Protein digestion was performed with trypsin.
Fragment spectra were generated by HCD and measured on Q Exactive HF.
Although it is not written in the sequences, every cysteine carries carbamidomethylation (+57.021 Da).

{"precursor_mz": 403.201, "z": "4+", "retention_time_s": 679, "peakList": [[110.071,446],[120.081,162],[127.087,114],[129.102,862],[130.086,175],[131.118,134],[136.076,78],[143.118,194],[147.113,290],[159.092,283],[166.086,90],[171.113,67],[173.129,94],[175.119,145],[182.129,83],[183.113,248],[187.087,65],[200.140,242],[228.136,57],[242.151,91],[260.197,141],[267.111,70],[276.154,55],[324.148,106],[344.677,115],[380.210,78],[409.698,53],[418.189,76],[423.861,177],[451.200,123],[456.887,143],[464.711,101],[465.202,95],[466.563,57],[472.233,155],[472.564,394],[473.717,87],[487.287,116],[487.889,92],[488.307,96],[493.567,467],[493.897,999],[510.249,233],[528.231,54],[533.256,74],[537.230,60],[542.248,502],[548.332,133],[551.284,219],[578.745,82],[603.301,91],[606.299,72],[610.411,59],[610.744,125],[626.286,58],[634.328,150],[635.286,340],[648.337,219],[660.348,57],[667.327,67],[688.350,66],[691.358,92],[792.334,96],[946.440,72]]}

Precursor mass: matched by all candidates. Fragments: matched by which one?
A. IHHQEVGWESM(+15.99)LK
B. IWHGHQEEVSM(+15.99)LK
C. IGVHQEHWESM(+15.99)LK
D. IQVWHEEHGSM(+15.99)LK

Candidate D: IQVWHEEHGSM(+15.99)LK. Per candidate, the matched b and y ions number 2 for A, 2 for B, 5 for C and 12 for D.

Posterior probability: 99%
Assigned peaks: 110.071 imm H, 129.102 y1-H2O, 130.086 y1-NH3, 147.113 y1, 159.092 imm W, 242.151 b2, 260.197 y2, 344.677 y6++, 423.861 y10+++, 456.887 y11+++, 464.711 y8-H2O++, 465.202 y8-NH3++, 473.717 y8++, 487.287 y5-CH4SO, 510.249 y9-CH4SO++, 542.248 y9++, 551.284 y5, 626.286 y10-H2O++, 635.286 y10++, 688.350 y6, 946.440 y8